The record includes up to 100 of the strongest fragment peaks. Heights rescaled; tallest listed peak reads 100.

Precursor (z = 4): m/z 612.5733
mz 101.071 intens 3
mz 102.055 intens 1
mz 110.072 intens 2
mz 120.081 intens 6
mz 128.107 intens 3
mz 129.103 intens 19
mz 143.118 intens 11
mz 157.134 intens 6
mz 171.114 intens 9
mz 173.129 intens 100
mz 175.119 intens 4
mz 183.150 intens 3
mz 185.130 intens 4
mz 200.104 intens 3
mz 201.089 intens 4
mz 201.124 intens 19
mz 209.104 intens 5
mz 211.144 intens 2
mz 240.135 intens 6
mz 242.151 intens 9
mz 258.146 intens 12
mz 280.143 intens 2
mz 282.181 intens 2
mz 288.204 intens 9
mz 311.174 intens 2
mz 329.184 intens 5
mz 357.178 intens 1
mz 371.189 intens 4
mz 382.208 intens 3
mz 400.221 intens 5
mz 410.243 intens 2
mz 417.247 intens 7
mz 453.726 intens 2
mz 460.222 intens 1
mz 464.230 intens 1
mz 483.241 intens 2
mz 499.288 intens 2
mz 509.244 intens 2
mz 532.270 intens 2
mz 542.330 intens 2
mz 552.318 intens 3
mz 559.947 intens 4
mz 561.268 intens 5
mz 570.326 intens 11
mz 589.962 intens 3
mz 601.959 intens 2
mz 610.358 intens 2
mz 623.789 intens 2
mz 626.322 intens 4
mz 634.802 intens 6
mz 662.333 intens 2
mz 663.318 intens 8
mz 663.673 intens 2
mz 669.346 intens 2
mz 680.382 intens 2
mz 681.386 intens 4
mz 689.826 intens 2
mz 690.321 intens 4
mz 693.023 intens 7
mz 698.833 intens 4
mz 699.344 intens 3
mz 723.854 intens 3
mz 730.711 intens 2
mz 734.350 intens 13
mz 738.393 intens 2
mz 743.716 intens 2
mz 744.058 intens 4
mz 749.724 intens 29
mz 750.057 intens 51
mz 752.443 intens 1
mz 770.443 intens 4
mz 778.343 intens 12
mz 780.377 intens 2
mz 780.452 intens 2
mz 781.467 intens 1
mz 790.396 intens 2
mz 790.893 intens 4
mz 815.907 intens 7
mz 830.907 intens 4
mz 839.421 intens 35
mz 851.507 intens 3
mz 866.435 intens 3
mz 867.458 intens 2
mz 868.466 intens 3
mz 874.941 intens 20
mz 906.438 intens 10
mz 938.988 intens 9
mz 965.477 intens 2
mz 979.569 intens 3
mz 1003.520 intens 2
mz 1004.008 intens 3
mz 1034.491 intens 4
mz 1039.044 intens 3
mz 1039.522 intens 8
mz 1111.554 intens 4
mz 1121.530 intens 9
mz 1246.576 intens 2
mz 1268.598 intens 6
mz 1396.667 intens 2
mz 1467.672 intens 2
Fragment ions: 175.119: y1 +R | 288.204: y2 +L | 417.247: y3 +E | 532.270: y4 +D | 663.318: y5 +M | 778.343: y6 +D | 906.438: y7 +K | 453.726: y7^2+ | 1034.491: y8 +Q | 1121.530: y9 +S | 561.268: y9^2+ | 1268.598: y10 +F | 634.802: y10^2+ | 1396.667: y11 +Q | 698.833: y11^2+ | 734.350: y12^2+ +A | 790.893: y13^2+ +I | 839.421: y14^2+ +P | 559.947: y14^3+ | 874.941: y15^2+ +A | 938.988: y16^2+ +K | 626.322: y16^3+ | 669.346: y17^3+ +E | 693.023: y18^3+ +A | 730.711: y19^3+ +L | 749.724: y20^3+ +G | 201.124: b2 +SI | 258.146: b3 +G | 770.443: b8 | 400.221: y3-NH3 | 509.244: y8-NH3^2+ | 689.826: y11-H2O^2+ | 690.321: y11-NH3^2+ | 830.907: y14-NH3^2+ | 866.435: y15-NH3^2+ | 240.135: b3-H2O | 173.129: a2 | 143.118: int(IG-CO) | 157.134: int(LA-CO) | 171.114: int(IG) | 183.150: int(PI-CO) | 185.130: int(LA) | 200.104: int(AQ) | 201.089: int(AE) | 211.144: int(PI) | 242.151: int(GLA) | 282.181: int(API) | 311.174: int(AEK-H2O) | 329.184: int(AEK) | 410.243: int(PIAQ) | 101.071: imm Q | 102.055: imm E | 120.081: imm F | 750.057: y20^3+ isotope
First choice: SIGLAEKAPIAQFSQKDMDELR
ID confidence: possible
Other contenders: SIGLAEKAPIAQFSQKDMDEIR (possible)
These differ only by I and L, which have the same mass.
Precursor neutral mass: 2446.264 Da

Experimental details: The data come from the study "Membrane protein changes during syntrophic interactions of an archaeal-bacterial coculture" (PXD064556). The study covers Nitratidesulfovibrio vulgaris str. Hildenborough and Methanococcus maripaludis S2. Sample details: material: whole cells; medium: CCMA medium, anaerobic, 37 °C; time: stationary phase. The enzyme used for digestion was trypsin. Spectra were acquired by HCD fragmentation; the instrument was Orbitrap Exploris 480.